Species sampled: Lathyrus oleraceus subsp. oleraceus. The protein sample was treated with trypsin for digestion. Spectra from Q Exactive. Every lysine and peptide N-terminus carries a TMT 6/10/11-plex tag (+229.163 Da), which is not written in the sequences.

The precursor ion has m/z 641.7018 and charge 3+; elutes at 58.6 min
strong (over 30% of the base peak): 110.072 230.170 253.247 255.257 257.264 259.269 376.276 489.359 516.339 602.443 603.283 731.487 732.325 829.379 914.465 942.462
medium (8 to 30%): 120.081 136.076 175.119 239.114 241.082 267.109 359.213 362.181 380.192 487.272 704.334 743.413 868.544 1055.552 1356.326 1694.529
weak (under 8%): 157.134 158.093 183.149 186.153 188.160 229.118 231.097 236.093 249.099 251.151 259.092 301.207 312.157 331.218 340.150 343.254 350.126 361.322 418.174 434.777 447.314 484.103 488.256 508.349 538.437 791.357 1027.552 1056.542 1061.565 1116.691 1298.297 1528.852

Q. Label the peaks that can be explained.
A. [(732.325, "b4"), (110.072, "immonium H"), (603.283, "b3"), (942.462, "b6"), (376.276, "y1"), (230.170, "intact tag"), (489.359, "y2"), (602.443, "y3"), (914.465, "a6"), (731.487, "y4"), (829.379, "b5"), (267.109, "int(HE)"), (1055.552, "b7"), (868.544, "y5"), (362.181, "int(IHE-H2O)"), (359.213, "b1"), (239.114, "int(HE-CO)"), (380.192, "int(IHE)"), (704.334, "a4"), (1027.552, "a7"), (251.151, "int(IH)"), (488.256, "b2"), (331.218, "a1"), (434.777, "y5^2"), (249.099, "int(HE-H2O)")]

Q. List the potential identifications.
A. EEDEPLIHEIIK [99%]